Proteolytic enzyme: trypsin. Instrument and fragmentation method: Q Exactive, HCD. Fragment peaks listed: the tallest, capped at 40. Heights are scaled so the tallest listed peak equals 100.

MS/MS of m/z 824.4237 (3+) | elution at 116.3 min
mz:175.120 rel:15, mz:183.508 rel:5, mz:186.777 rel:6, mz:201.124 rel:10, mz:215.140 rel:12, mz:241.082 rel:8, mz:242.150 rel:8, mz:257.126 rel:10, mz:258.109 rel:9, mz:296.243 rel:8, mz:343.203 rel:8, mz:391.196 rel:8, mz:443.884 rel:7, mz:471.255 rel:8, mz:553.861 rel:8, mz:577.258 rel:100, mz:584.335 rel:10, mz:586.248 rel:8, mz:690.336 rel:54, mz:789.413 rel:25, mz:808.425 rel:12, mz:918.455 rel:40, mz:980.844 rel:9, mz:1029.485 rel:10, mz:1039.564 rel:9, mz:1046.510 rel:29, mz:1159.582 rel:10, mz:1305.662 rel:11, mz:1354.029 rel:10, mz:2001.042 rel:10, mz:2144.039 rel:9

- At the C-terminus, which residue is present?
  Arginine, symbol R.

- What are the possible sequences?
  TLQQLQQQSQELQEVLGETDR
Confidence: 0.99
Not ruled out: none in contention

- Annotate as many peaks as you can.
  y1 at 175.120, b2 at 215.140, internal LQ at 242.150, internal QQ at 257.126, internal QE at 258.109, b3 at 343.203, y3 at 391.196, b4 at 471.255, y5 at 577.258, b5 at 584.335, y6 at 690.336, y7 at 789.413, y8 at 918.455, y9-NH3 at 1029.485, y9 at 1046.510, y10 at 1159.582

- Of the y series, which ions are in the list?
  y1, y3, y5, y6, y7, y8, y9 and y10.

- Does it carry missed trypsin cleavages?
  No missed sites.